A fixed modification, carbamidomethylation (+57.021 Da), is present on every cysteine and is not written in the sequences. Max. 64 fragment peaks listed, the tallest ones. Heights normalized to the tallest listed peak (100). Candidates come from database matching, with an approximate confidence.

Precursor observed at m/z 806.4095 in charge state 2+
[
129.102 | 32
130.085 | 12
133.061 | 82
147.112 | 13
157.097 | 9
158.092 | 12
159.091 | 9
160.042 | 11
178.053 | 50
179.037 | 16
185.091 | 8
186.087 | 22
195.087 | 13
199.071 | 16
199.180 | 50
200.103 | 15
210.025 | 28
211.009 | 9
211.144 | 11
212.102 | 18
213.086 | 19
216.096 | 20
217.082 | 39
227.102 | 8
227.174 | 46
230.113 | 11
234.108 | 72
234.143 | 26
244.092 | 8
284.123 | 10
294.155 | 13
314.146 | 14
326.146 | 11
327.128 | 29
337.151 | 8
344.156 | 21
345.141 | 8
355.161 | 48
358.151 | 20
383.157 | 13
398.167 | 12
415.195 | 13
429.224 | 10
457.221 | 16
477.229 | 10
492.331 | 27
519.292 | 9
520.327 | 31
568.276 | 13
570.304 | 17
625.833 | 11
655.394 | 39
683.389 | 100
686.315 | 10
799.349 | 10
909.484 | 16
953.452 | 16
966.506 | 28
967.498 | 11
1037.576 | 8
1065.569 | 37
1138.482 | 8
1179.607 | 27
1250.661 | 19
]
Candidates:
1. LLVGHYPEGVNAQTN, probability 99%
Modified residues: none; Monoisotopic mass: 1610.8053 Da; Matched intensity: 67%; Backbone bonds with an ion: 10 of 14; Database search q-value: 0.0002; Protein match: Espin (Espn, Q9ET47); Location: 156-170
Peak annotations: 129.102 int VG-CO, 133.061 y1, 157.097 int VG, 158.092 int NA-CO, 186.087 int NA, 195.087 int GH, 199.180 a2, 200.103 int AQ, 212.102 int QT-H2O, 216.096 y2-H2O, 217.082 y2-NH3, 227.102 int PE, 227.174 b2, 230.113 int QT, 234.108 y2, 284.123 int PEG, 294.155 int VGH, 314.146 int NAQ, 344.156 y3-H2O, 345.141 y3-NH3, 358.151 int GHY, 415.195 y4-H2O, 457.221 int VGHY, 492.331 a5, 520.327 b5, 568.276 int PEGVNA, 625.833 b12²⁺, 655.394 a6, 683.389 b6, 686.315 y7-NH3, 909.484 b8, 966.506 b9, 1037.576 a10, 1065.569 b10, 1179.607 b11, 1250.661 b12

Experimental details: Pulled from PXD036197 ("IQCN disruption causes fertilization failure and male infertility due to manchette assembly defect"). The analysed material came from Mus musculus. Experimental condition: strain: C57BL/6J; material: testis; time: 8 weeks of age; extract: calmodulin immunoprecipitation eluate. The proteins had been digested by trypsin. The experiment used Q Exactive HF as its mass spectrometer. Fragments with a clear isotope pattern were recalculated as singly charged ions.